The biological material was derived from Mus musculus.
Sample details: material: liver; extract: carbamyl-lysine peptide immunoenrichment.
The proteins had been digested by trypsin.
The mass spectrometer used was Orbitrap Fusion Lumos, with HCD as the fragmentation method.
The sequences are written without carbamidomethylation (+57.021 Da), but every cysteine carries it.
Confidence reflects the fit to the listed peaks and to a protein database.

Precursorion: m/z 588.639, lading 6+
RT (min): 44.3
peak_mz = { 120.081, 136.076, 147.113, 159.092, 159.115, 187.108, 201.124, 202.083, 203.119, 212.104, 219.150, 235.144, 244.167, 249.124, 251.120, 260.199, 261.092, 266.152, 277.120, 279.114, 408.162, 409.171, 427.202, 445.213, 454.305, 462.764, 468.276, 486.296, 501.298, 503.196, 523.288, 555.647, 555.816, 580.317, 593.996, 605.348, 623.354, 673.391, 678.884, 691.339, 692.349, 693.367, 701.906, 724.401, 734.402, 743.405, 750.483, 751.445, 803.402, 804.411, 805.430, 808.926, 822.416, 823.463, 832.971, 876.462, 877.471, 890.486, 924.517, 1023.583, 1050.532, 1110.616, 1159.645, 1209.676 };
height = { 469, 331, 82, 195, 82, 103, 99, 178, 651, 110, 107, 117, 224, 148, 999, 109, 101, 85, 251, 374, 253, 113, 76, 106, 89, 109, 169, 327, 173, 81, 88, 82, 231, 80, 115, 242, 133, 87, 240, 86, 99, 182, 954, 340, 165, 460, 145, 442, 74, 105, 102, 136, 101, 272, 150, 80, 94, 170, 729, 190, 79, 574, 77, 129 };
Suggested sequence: SNWDLEFPHPTLPNVDYVGGLHCKPAKPLPK
Confidence: 90%
Modifications: only the fixed ones | Monoisotopic mass: 3525.7867 Da | Explained intensity: 31% | Backbone bonds with an ion: 11 of 30 | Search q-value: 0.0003 | Neutral mass: 3525.790 Da | Order taken from the database: S1-N2, W3-D4, L5-V15, G20-K24, P25-K27, P28-L29
Peak identities: 120.081 immonium F | 136.076 immonium Y | 147.113 y1 | 159.092 immonium W | 202.083 b2 | 244.167 y2 | 454.305 y4 | 468.276 y13 3+ | 501.298 y14 3+ | 503.196 b4 | 523.288 internal PTLPN | 555.647 y15 3+ | 593.996 y16 3+ | 673.391 y12 2+ | 701.906 y13 2+ | 750.483 y7 | 751.445 y14 2+ | 832.971 y15 2+ | 890.486 y16 2+